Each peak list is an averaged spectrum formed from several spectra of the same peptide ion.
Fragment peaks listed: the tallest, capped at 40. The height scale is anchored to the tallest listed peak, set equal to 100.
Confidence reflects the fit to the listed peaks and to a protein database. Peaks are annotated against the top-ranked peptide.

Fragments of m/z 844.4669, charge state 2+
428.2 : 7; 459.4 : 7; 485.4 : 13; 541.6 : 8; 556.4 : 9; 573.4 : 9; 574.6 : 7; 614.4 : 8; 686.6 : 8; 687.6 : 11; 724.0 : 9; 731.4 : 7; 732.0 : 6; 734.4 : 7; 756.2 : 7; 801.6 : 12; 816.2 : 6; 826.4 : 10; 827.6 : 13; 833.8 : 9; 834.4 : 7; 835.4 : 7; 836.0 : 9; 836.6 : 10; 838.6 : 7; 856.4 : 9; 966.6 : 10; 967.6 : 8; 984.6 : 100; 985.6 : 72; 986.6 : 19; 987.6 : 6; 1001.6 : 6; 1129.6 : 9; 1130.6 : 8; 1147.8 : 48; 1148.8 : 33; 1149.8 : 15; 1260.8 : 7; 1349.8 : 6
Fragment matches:
- y9, 984.6
- y9 isotope, 985.6
- y10, 1147.8
- y10 isotope, 1148.8
- y4, 485.4
- b7, 801.6
- b6-NH3, 687.6
- y9-H2O, 966.6
- y10-H2O, 1129.6
- y5, 614.4
- b5, 541.6
- b6-H2O, 686.6
- y13^2, 731.4
- y11, 1260.8
- b4, 428.2
Proposed peptide: LINSLYPSGEEPIKK
P(correct): 99%
Formula: C77H126N18O24
Share of listed intensity explained: 62%
Cleavages seen: 7 of 14
Order not shown by the fragments: N3-S4, S8-E10, P12-K15

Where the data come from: The specimen is from Danio rerio. The fragmentation method was CID. Expect fragment mass errors of up to 0.5 m/z.